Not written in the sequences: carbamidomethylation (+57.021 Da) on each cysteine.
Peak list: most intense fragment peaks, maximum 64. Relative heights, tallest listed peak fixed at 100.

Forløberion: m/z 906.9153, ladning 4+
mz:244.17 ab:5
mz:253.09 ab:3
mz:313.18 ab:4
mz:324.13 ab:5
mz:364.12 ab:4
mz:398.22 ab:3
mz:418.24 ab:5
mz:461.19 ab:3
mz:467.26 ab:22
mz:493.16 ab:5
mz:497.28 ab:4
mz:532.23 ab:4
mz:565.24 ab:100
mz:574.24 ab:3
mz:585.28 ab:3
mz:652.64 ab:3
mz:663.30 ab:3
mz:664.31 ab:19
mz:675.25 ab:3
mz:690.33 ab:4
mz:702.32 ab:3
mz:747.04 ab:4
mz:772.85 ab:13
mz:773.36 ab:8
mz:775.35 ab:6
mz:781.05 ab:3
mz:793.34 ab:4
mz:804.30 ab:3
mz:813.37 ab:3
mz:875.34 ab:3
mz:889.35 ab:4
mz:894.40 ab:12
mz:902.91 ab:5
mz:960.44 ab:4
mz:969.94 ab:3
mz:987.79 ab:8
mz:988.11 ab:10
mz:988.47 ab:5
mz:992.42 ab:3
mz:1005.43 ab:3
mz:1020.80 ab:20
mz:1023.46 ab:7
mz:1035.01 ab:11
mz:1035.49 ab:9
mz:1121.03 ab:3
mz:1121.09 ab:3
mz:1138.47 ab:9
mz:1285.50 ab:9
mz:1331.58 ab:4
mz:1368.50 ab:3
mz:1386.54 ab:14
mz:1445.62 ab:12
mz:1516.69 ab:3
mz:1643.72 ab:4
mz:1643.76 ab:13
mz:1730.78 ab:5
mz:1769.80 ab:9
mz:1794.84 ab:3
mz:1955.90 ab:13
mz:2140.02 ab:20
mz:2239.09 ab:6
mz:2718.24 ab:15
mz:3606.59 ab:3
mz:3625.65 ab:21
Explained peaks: y2 244.17; b2 253.09; b3 324.13; int TM(+15.99)D 364.12; b4 461.19; y5-H3PO4 467.26; int TM(+15.99)DE 493.16; b5 532.23; y5 565.24; b19+++ 652.64; y6 664.31; b20+++ 690.33; b7 702.32; b22+++ 747.04; b14++ 772.85; y7-H2O 775.35; y7 793.34; b8-H2O 813.37; y8 894.40; b19-NH3++ 969.94; b28+++ 987.79; y9-H2O 1005.43; b29+++ 1020.80; y9 1023.46; b20++ 1035.01; y10 1138.47; y11 1285.50; b12 1331.58; y12 1386.54; b13 1445.62; b15 1643.76; b16 1730.78; b17-H2O 1769.80; b19 1955.90; b21 2140.02; b22 2239.09
Assignment: DHAHAAVEEHAYNVVSGPAIAVTM(+15.99)DETEVPGS(+79.97)PK - firm, 99%
Chemical formula: C152H235N42O57PS
Precursor mass error: +2.2 ppm
Explained intensity: 74%
Bonds covered: 22 of 33
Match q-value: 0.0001
Observed mass: 3623.632 Da

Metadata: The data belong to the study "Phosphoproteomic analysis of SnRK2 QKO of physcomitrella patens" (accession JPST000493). Conditions of this sample: organism: Physcomitrella patens. The peptides come from proteins digested with trypsin. Recorded on TripleTOF 5600.